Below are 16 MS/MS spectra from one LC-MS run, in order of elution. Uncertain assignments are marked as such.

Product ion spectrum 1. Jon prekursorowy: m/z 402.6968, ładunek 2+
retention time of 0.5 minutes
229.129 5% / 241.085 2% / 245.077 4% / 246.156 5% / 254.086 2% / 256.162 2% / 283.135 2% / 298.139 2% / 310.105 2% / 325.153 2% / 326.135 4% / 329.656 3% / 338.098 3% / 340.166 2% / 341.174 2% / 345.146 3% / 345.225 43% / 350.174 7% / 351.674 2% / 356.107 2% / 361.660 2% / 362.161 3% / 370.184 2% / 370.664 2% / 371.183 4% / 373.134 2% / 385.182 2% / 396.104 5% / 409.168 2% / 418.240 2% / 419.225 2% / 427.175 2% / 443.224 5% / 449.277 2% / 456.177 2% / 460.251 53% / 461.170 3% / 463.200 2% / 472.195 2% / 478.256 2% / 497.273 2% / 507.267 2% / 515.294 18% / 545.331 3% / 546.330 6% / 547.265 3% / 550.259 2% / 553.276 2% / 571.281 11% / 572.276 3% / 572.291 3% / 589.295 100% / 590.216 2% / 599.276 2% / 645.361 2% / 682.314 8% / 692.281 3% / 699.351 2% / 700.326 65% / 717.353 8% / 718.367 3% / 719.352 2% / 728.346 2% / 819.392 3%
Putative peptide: SQEDVAR, good
Measured neutral mass: 803.379 Da
Peak annotations: 589.295 (y5), 700.326 (y6-NH3), 460.251 (y4), 345.225 (y3), 571.281 (y5-H2O), 717.353 (y6), 350.174 (y6-H2O 2+), 443.224 (y4-NH3), 229.129 (y2-NH3), 246.156 (y2), 245.077 (internal-ED), 373.134 (internal-QED)

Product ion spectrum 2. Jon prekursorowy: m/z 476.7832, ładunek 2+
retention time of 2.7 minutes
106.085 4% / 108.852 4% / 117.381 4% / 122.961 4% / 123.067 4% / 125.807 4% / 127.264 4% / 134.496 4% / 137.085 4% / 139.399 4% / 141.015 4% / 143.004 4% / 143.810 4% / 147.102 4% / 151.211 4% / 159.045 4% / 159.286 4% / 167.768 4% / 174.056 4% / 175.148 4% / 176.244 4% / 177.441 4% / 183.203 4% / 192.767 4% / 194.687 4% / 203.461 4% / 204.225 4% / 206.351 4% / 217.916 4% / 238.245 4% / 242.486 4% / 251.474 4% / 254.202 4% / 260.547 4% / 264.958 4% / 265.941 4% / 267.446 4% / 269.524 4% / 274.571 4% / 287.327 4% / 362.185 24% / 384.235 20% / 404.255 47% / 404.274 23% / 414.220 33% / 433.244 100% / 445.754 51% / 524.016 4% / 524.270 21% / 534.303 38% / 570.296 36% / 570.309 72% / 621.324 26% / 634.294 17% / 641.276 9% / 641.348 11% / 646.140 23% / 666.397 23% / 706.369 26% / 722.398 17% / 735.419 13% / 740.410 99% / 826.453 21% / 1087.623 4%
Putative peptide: VLVAHSQAK, tentative
Measured neutral mass: 951.552 Da
Peak annotations: 433.244 (y4), 740.410 (y7), 570.309 (y5), 722.398 (y7-H2O), 735.419 (b7), 641.348 (y6)

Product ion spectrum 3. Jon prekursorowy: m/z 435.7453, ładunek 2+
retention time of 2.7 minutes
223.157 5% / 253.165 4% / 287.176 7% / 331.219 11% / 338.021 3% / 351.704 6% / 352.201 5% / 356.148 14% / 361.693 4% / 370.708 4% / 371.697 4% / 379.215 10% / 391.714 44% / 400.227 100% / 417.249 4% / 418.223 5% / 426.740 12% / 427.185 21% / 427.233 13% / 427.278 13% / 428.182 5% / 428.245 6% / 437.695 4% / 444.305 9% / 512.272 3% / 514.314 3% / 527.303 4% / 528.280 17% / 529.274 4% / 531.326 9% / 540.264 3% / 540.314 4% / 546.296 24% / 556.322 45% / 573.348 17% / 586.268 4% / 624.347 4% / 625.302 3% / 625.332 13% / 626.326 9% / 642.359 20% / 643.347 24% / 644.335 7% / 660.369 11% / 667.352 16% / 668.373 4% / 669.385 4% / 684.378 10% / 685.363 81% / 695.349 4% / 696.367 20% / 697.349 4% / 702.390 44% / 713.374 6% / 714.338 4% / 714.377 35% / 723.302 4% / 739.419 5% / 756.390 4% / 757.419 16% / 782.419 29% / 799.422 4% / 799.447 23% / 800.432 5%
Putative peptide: APEEIRR, good
Measured neutral mass: 869.476 Da
Peak annotations: 400.227 (y6 2+), 685.363 (y5-NH3), 556.322 (y4-NH3), 391.714 (y6-NH3 2+), 702.390 (y5), 782.419 (y6-NH3), 799.447 (y6), 427.185 (b4), 696.367 (b6), 528.280 (internal-EEIR), 573.348 (y4), 356.148 (internal-PEE), 427.233 (parent-NH3 2+), 625.332 (internal-PEEIR), 427.278 (y3-NH3), 426.740 (parent-H2O 2+), 331.219 (y2), 684.378 (y5-H2O), 444.305 (y3), 287.176 (y4 2+), 351.704 (y5 2+), 668.373 (a6), 540.264 (b5), 512.272 (a5)

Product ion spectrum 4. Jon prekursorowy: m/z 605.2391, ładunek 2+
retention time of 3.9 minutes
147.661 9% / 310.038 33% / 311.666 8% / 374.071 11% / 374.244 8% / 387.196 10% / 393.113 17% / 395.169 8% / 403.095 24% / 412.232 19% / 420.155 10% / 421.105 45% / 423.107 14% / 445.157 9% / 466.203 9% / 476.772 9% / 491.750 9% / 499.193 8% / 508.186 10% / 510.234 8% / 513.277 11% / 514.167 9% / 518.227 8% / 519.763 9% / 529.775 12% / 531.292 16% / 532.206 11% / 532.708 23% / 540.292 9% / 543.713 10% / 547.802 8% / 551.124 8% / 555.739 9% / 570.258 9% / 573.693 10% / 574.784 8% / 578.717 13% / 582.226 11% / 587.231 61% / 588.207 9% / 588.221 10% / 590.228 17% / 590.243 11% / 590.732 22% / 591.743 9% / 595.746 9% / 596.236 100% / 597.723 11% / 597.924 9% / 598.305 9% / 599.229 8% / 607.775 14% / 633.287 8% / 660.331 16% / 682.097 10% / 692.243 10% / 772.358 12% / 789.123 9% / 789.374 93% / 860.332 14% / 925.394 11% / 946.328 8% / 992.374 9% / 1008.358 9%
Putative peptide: none found
Measured neutral mass: 1208.464 Da

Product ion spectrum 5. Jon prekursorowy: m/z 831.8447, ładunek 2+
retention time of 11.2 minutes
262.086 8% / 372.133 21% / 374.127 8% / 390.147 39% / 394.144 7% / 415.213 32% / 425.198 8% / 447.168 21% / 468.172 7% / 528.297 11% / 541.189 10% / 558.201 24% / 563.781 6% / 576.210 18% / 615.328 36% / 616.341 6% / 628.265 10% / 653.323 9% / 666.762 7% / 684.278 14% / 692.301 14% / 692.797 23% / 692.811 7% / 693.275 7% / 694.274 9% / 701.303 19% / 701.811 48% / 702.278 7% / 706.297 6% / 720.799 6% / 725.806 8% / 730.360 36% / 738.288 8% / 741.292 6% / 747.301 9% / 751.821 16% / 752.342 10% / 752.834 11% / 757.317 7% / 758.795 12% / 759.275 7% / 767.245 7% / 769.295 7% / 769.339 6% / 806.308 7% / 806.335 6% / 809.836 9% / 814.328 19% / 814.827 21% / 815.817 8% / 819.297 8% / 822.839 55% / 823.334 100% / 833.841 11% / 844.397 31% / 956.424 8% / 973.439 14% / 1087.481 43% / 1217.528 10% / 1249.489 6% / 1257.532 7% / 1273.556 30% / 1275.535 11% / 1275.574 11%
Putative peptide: none found
Measured neutral mass: 1661.675 Da

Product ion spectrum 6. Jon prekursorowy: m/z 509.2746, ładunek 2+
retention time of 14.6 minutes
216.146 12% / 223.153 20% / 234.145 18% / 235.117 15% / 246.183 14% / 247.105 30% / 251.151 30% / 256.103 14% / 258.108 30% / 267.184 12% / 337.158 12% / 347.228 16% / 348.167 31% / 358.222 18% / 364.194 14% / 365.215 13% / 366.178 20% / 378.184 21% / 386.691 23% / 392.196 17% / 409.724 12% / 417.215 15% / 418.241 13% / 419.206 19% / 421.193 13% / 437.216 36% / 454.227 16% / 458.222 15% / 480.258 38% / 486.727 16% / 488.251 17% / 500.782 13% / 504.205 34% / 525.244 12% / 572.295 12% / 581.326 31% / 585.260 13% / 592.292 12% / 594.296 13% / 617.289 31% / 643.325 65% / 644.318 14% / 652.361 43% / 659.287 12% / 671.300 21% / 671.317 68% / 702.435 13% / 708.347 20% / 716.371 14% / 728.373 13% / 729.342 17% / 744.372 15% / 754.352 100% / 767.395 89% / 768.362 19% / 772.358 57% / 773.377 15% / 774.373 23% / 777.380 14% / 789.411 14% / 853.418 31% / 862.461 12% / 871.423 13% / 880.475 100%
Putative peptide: no reliable match
Measured neutral mass: 1016.535 Da

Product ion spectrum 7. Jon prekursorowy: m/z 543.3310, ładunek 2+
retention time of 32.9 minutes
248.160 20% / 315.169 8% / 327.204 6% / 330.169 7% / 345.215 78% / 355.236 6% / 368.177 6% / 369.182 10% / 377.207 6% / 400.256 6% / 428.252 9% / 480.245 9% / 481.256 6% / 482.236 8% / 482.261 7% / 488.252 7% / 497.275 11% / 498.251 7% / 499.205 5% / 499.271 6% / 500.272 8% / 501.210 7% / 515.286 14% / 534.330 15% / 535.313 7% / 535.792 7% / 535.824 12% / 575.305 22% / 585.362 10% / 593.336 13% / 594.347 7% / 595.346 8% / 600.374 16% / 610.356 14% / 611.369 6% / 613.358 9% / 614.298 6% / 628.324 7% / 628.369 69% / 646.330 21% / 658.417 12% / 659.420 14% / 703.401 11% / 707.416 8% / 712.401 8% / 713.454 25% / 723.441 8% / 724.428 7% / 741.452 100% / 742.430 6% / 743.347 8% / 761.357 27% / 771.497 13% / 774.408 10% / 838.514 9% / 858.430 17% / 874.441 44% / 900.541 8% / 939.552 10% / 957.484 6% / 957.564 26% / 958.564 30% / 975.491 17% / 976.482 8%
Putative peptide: GKLEIISPTK, speculative; else GKLEISIPTK, speculative
Two adjacent residues could be the other way round.
Measured neutral mass: 1084.647 Da
Peak annotations for the first candidate: 741.452 (b7), 345.215 (y3), 713.454 (a7), 248.160 (y2), 534.330 (parent-H2O 2+), 658.417 (y6), 939.552 (b9), 838.514 (b8), 428.252 (b4), 900.541 (y8), 723.441 (b7-H2O), 724.428 (b7-NH3), 400.256 (a4), 327.204 (y3-H2O)
Further peaks fit a co-eluting peptide: KLQLNDVIKPTTEK/3 at m/z 542.99, with 377.207 (y3), 575.305 (y5), 703.401 (y6), 712.401 (b6)

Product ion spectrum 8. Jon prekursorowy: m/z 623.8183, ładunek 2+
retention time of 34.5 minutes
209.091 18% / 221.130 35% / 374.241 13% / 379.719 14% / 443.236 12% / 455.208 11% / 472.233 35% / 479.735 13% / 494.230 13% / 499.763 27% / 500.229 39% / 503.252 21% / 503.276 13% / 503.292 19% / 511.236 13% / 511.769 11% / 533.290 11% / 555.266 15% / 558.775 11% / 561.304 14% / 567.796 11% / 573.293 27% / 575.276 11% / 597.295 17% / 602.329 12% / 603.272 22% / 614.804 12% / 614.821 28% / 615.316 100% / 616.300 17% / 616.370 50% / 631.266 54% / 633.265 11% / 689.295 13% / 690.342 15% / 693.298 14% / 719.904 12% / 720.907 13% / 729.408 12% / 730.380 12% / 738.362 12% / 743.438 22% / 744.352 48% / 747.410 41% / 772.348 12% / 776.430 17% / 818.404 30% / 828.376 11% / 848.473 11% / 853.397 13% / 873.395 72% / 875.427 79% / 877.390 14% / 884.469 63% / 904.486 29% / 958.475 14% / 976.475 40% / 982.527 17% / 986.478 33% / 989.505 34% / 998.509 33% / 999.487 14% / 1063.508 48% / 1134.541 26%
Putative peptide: TFNHMLELNK, firm
Measured neutral mass: 1245.622 Da
Peak annotations: 873.395 (b7), 884.469 (y7), 631.266 (b5), 616.370 (y5), 744.352 (b6), 747.410 (y6), 500.229 (b4), 221.130 (a2), 472.233 (a4), 986.478 (b8), 998.509 (y8), 573.293 (y9 2+), 499.763 (y8 2+), 603.272 (a5), 503.276 (y4), 511.236 (internal-HMLE), 374.241 (y3), 614.804 (parent-H2O 2+), 729.408 (y6-H2O), 730.380 (y6-NH3)

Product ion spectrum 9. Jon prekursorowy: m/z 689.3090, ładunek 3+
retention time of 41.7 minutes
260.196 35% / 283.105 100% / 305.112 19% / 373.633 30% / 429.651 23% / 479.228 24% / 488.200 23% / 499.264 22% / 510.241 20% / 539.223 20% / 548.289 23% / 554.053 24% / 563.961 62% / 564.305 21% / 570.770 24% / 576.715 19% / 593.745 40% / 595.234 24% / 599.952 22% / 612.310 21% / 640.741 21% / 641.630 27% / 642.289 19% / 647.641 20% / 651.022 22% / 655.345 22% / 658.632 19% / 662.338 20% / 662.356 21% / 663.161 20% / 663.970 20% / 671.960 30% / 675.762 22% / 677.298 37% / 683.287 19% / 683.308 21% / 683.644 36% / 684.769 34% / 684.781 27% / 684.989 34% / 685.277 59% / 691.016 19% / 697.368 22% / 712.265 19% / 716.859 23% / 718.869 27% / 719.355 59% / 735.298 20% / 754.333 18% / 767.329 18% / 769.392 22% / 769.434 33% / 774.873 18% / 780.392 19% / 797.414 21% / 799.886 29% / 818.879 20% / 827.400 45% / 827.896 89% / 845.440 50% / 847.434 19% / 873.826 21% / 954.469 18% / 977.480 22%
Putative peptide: unassigned
Measured neutral mass: 2064.905 Da

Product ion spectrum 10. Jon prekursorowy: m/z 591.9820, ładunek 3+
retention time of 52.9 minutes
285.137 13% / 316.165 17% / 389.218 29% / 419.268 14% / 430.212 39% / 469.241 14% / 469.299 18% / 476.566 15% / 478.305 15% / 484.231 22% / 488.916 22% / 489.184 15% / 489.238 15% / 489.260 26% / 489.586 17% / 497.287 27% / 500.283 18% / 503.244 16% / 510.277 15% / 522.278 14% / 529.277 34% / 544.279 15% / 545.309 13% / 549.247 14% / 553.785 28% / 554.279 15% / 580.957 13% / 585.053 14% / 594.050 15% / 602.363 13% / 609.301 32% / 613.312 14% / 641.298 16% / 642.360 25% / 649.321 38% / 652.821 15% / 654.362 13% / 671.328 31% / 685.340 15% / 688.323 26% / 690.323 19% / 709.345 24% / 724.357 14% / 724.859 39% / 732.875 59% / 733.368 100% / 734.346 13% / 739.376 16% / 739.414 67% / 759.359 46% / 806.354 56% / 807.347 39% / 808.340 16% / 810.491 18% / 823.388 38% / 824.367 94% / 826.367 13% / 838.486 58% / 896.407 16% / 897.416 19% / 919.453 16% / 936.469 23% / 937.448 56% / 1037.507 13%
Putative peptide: QPFGVIPVLIDEDGFK, speculative
Measured neutral mass: 1772.924 Da
Peak annotations: 739.414 (b7), 838.486 (b8), 806.354 (y7-NH3), 430.212 (b4), 823.388 (y7), 529.277 (b5), 642.360 (b6), 936.469 (y8), 810.491 (a8), 919.453 (y8-NH3)

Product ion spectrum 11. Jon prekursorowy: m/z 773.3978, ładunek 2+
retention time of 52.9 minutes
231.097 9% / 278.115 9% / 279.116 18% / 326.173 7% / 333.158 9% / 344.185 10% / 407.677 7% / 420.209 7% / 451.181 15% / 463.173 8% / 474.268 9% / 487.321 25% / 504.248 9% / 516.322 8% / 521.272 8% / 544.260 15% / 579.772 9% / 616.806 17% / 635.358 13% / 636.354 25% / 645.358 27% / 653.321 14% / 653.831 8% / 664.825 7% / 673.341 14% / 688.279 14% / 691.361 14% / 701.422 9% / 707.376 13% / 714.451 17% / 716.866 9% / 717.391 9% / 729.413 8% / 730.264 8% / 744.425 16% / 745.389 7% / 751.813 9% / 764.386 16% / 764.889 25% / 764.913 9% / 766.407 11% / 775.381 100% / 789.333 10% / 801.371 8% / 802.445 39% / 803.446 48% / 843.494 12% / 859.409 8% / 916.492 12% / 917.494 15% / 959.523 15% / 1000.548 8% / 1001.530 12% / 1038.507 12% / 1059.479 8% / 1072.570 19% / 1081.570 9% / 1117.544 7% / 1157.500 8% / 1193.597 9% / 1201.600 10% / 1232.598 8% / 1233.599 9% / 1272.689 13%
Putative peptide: LSLC[Carbamidomethyl]NDEQVNIIK, good
Measured neutral mass: 1544.781 Da
Peak annotations: 487.321 (y4), 764.889 (parent-NH3 2+), 1072.570 (y9), 714.451 (y6), 616.806 (y10 2+), 764.386 (parent-H2O 2+), 673.341 (y11 2+), 843.494 (y7), 1233.599 (y10 isotope), 716.866 (y12 2+), 1059.479 (b9), 1232.598 (y10), 664.825 (y11-NH3 2+)
Further peaks fit a co-eluting peptide: MFANYNPALNPYK/2 at m/z 771.88, with 279.116 (b2), 521.272 (y4), 802.445 (y7), 916.492 (y8), 1193.597 (y10)

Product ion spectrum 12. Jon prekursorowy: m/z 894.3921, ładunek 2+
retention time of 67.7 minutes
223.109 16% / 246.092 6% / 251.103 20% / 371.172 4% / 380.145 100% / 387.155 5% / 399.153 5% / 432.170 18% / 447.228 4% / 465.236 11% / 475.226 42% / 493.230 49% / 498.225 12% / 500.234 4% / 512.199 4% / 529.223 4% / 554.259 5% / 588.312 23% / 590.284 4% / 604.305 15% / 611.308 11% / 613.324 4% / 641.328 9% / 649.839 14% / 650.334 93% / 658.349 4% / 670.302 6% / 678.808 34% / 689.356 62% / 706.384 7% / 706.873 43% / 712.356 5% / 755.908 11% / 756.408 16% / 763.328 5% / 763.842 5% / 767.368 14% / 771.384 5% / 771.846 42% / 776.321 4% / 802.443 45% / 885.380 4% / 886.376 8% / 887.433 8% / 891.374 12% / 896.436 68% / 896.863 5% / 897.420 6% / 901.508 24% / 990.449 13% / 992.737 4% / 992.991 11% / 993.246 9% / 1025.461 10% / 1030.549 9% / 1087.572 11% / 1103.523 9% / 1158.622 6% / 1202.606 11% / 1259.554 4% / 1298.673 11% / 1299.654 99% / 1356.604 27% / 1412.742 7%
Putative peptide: not identified
Measured neutral mass: 1786.770 Da

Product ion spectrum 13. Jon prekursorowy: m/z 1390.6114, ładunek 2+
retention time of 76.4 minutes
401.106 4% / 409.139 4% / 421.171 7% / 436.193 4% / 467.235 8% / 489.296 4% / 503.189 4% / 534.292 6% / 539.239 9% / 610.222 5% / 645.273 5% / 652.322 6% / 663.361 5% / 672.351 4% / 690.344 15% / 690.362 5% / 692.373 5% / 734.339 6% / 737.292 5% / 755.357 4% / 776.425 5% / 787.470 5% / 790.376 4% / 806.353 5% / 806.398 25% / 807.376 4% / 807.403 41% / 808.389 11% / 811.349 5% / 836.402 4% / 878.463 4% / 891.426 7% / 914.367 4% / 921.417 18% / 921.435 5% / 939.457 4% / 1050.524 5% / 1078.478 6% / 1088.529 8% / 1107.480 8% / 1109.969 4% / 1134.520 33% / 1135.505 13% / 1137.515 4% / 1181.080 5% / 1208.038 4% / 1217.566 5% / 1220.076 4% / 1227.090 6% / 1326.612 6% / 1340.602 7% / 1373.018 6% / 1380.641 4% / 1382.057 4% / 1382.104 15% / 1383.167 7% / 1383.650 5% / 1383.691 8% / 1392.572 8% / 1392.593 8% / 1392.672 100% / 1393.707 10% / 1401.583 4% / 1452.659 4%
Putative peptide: no confident match
Measured neutral mass: 2779.208 Da

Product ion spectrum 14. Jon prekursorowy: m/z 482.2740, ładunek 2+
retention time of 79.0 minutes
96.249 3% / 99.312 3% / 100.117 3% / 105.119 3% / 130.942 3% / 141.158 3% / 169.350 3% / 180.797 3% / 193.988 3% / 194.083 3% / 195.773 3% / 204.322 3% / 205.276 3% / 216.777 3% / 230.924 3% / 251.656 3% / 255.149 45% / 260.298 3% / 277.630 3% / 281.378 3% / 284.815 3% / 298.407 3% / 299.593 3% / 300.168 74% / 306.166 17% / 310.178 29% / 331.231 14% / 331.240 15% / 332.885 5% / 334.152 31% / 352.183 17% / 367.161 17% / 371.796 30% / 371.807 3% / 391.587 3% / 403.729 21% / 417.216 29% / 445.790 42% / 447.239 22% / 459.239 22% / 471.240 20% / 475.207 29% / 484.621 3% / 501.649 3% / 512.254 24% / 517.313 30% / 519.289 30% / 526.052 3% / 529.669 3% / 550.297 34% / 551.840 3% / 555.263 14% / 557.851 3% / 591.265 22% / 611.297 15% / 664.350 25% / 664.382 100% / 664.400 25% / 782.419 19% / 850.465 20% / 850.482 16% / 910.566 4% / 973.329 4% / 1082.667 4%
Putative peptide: LWFWLAK, speculative
Measured neutral mass: 962.533 Da
Peak annotations: 664.382 (y5), 300.168 (b2), 517.313 (y4), 417.216 (y6-NH3 2+), 447.239 (b3), 850.465 (y6), 331.231 (y3)

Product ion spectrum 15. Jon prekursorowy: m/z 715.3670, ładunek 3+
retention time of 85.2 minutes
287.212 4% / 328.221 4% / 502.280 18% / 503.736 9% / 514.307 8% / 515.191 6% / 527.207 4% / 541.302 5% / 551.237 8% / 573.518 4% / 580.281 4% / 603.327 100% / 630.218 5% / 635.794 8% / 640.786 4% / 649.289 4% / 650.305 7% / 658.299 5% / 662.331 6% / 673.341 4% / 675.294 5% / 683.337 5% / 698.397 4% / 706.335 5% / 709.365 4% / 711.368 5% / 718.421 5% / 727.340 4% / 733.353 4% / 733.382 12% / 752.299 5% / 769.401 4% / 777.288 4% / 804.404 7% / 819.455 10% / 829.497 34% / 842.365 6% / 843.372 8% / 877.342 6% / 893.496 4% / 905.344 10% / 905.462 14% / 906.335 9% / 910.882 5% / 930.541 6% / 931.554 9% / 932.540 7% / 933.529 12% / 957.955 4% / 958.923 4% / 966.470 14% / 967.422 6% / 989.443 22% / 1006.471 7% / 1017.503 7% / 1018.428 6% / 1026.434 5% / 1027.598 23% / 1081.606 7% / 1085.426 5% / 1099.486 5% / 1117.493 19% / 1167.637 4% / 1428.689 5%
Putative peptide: unidentified
Measured neutral mass: 2143.079 Da

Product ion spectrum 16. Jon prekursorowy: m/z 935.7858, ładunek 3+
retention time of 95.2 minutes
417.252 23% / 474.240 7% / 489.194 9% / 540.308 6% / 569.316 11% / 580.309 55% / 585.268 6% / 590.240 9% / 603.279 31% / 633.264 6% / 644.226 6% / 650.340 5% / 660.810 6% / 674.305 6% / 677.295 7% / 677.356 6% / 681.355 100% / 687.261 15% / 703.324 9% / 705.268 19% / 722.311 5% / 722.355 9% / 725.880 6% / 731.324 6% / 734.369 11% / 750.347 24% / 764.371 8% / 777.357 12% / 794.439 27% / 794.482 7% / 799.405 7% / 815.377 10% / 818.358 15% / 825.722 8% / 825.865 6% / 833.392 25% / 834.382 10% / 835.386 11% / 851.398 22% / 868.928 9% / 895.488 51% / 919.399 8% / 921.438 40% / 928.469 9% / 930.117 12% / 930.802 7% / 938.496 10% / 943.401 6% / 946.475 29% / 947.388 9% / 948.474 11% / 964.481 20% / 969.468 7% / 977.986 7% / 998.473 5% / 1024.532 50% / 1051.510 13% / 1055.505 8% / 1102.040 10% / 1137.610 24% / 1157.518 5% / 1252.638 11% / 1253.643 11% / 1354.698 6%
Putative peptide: MM[Oxidation]ASTILSLSQVGIHENNDEIPFDK, speculative; else M[Oxidation]MASTILSLSQVGIHENNDEIPFDK, speculative
The doubt is over which residue is modified.
Measured neutral mass: 2804.336 Da
Peak annotations for the first candidate: 921.438 (y16 2+), 946.475 (b9-H2O), 833.392 (b8-H2O), 851.398 (b8), 964.481 (b9), 1051.510 (b10), 930.117 (parent-NH3 3+), 868.928 (y15-H2O 2+), 764.371 (b7), 977.986 (y17 2+), 969.468 (y17-NH3 2+), 633.264 (b6-H2O)

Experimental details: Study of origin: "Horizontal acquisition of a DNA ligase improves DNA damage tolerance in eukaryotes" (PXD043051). Taxon: Adineta vaga. The sample: material: whole animal soluble protein extract. The proteins had been digested by trypsin. Instrument | timsTOF Pro.